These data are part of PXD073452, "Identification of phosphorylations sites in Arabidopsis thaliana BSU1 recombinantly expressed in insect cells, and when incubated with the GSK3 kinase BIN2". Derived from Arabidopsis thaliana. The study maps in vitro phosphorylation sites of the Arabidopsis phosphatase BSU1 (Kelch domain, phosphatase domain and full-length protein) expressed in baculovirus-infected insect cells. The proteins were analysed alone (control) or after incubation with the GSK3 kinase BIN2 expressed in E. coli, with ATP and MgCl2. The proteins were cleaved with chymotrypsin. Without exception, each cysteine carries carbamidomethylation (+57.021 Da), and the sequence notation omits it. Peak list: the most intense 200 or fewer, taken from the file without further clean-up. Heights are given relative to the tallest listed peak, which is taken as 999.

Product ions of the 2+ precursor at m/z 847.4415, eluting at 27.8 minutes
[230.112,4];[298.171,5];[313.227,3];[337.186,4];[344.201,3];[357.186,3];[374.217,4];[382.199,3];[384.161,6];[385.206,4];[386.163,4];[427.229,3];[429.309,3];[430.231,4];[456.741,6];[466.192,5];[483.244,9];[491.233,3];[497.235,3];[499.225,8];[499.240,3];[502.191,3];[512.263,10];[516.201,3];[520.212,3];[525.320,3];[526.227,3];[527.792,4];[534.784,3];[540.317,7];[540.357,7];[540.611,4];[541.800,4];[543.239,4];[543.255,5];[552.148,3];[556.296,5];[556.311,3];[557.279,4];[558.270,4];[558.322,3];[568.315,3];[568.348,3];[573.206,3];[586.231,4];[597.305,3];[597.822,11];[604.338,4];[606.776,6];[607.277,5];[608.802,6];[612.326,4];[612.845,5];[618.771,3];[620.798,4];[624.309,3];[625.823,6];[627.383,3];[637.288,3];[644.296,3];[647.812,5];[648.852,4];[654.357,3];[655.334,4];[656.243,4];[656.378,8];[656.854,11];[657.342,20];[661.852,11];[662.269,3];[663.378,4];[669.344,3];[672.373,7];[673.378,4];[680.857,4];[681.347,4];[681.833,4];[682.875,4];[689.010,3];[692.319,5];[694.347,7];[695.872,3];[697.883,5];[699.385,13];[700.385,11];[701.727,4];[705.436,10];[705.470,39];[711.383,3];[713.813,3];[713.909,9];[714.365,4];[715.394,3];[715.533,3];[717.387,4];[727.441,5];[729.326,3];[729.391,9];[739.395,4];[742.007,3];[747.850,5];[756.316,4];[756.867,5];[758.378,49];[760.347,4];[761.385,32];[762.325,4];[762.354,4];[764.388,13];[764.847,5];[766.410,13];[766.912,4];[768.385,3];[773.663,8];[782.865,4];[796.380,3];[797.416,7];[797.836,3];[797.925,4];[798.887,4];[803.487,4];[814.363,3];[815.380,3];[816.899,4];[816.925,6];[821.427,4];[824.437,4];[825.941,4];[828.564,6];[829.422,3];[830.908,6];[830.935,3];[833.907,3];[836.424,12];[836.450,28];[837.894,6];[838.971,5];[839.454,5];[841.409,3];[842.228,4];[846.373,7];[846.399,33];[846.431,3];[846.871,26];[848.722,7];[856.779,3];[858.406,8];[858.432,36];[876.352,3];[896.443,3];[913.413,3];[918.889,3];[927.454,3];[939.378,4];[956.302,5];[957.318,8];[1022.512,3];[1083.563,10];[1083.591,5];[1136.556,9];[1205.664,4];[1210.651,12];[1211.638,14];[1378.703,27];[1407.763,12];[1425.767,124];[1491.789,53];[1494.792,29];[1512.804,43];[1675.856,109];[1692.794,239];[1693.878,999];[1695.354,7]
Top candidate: TTIGGKNGEPKQTISY
Probability: 99%
Modifications: none; Residues whose order the peaks leave open: none
Fragment ions: 298.171: b3-H2O, 382.199: y3, 430.231: b5, 483.244: y4, 540.317: b6-H2O, 558.322: b6, 624.309: y11-NH3++, 654.357: b7-H2O, 655.334: b7-NH3, 656.854: b13++, 672.373: b7, 673.378: b7 isotope, 680.857: y13-H2O++, 681.347: y13-NH3++, 711.383: b8-H2O, 729.391: b8, 739.395: y6, 836.450: y7, 841.409: b9-NH3, 858.432: b9, 1022.512: y9, 1083.563: b11, 1136.556: y10, 1211.638: b12, 1378.703: y13, 1407.763: b14-H2O, 1425.767: b14, 1491.789: y14, 1494.792: b15-H2O, 1512.804: b15, 1693.878: precursor